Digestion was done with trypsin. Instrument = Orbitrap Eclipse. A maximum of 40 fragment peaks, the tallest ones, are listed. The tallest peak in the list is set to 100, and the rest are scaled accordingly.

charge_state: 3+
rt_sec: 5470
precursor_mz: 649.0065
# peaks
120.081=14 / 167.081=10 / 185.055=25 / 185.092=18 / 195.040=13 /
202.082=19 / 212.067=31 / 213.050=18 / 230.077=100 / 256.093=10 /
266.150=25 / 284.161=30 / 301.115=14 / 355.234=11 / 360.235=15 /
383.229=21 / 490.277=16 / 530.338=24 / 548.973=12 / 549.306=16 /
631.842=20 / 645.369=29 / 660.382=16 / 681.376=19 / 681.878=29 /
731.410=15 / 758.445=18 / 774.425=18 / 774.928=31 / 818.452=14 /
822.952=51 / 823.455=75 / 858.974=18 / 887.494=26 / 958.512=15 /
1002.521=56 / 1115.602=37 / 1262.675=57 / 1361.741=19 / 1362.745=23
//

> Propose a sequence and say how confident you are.
DNAPSVVFIDELDAVGRK (high)

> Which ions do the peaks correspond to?
360.235 -> y3 +GRK | 530.338 -> y5 +AV | 645.369 -> y6 +D | 758.445 -> y7 +L | 887.494 -> y8 +E | 1002.521 -> y9 +D | 1115.602 -> y10 +I | 1262.675 -> y11 +F | 631.842 -> y11^2+ | 1361.741 -> y12 +V | 681.376 -> y12^2+ | 774.425 -> y14^2+ +SV | 822.952 -> y15^2+ +P | 548.973 -> y15^3+ | 230.077 -> b2 +DN | 301.115 -> b3 +A | 549.306 -> y10-H2O^2+ | 212.067 -> b2-H2O | 213.050 -> b2-NH3 | 202.082 -> a2 | 167.081 -> int. PS-H2O | 185.092 -> int. PS | 266.150 -> int. PSV-H2O | 284.161 -> int. PSV | 383.229 -> int. PSVV | 120.081 -> imm F | 681.878 -> y12^2+ iso1 | 774.928 -> y14^2+ iso1 | 823.455 -> y15^2+ iso1 | 1362.745 -> y12 iso1